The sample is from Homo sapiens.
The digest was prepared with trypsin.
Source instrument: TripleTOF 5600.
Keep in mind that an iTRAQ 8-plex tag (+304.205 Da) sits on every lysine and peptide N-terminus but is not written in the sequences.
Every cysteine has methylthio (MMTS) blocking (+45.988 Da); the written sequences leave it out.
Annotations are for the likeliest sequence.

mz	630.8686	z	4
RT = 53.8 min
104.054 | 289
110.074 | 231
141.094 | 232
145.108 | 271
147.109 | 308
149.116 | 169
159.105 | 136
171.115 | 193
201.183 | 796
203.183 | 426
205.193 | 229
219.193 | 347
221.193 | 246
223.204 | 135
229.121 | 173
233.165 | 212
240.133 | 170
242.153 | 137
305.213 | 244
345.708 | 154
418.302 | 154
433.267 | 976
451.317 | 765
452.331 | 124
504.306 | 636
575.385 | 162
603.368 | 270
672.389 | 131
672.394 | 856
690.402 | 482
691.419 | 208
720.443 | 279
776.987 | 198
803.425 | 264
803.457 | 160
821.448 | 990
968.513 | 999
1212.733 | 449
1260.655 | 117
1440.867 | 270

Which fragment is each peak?
451.317,y1 +K
1212.733,y5
720.443,y8 2+ +GAV
776.987,y9 2+ +L
433.267,b1 +Q
504.306,b2 +A
603.368,b3 +V
690.402,b4 +S
821.448,b5 +M
968.513,b6 +F
672.394,b4-H2O
803.425,b5-H2O
575.385,a3
104.054,immonium M
305.213,tag ion

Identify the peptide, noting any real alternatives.
QAVSMFLGAVEEAKK
Conf.: very strong, 99%